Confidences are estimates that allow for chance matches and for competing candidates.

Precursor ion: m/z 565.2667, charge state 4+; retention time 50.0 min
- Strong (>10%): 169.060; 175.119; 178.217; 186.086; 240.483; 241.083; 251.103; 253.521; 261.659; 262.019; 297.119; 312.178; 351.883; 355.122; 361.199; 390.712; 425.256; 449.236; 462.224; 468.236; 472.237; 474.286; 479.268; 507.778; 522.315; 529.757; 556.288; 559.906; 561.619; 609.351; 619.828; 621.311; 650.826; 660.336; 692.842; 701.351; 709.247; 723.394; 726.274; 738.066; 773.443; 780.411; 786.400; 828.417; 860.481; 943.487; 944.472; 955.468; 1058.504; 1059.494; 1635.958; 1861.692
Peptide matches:
1. EGQEDQGLTK[GG]DYGNSPLHR (0.99)
PTMs: a diglycine remnant of ubiquitin on K10 | Molecular formula: C93H144N30O36 | Precursor error: +0.8 ppm | Intensity explained: 45% | From protein: Polypyrimidine tract-binding protein 1 (PTBP1, P26599) | Protein positions: 445-463 | Order not shown by the fragments: E1-Q6, G7-L8
What each peak is:
  522.315 y4
  786.400 y13++
  297.119 b3-H2O
  701.351 y11++
  780.411 y7
  175.119 y1
  609.351 y5
  312.178 y2
  186.086 int GQ
  529.757 y9++
  650.826 y10++
  472.237 y8++
  723.394 y6
  169.060 b2-H2O
  425.256 y3
  1058.504 y9
  261.659 y4++
  726.274 b7-H2O
  692.842 y11-NH3++
  390.712 y7++
  943.487 y8

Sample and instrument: Derived from Homo sapiens. Conditions of this sample: strain: HEK293T; material: cells; genotype: mysterin RING finger and ATPase mutant (H4014N/K2426A/K2775A) overexpression; extract: K-ε-GG ubiquitin remnant peptide enrichment. The enzyme used for digestion was trypsin. Spectra were acquired by HCD fragmentation; the instrument was Orbitrap Fusion Lumos.